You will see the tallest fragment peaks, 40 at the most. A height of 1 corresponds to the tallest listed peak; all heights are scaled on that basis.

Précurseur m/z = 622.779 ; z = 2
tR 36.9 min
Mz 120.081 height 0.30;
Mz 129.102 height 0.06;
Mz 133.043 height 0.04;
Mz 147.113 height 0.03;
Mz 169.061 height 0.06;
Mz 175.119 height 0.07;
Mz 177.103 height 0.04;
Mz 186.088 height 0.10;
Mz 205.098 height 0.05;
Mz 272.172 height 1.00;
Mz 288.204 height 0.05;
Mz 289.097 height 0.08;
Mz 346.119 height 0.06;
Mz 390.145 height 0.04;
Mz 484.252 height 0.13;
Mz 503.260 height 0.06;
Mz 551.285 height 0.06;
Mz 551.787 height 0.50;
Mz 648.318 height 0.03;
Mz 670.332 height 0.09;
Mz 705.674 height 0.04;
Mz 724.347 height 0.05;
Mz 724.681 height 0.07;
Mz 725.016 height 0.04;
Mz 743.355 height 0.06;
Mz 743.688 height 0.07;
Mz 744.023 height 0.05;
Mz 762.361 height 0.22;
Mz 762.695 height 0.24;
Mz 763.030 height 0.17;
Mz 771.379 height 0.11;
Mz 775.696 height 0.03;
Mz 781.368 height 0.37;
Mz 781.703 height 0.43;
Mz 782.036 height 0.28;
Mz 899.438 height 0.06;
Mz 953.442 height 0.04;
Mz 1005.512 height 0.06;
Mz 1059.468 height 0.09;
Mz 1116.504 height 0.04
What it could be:
#1 GQC(cam)QTWPDPR: secure
Calculated mass: 1243.5404 Da
Matched intensity: 34%
Bond coverage: 7 of 9
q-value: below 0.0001
Precursor neutral mass: 1243.543 Da
Peak identities:
272.172,y2
484.252,y4
771.379,y6
186.088,b2
670.332,y5
1059.468,y8
175.119,y1
346.119,b3
899.438,y7
169.061,b2-NH3
133.043,imm(C(cam))
390.145,internal-C(cam)QT

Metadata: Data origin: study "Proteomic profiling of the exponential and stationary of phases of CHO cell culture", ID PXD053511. The sample analysed here came from Cricetulus griseus. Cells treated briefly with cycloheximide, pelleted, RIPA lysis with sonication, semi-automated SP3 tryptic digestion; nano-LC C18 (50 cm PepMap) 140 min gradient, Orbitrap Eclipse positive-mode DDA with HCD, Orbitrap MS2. Experimental condition: strain: CHO-K1GS (non-antibody producing); material: cell pellet; medium: CD FortiCHO with 4 mM L-glutamine; treatment: cycloheximide before harvest; dose: 100 µg/ml for 5 min; time: 96 h (exponential phase). Protease for the digest: trypsin. The instrument in this experiment was Orbitrap Eclipse; ions were fragmented by HCD.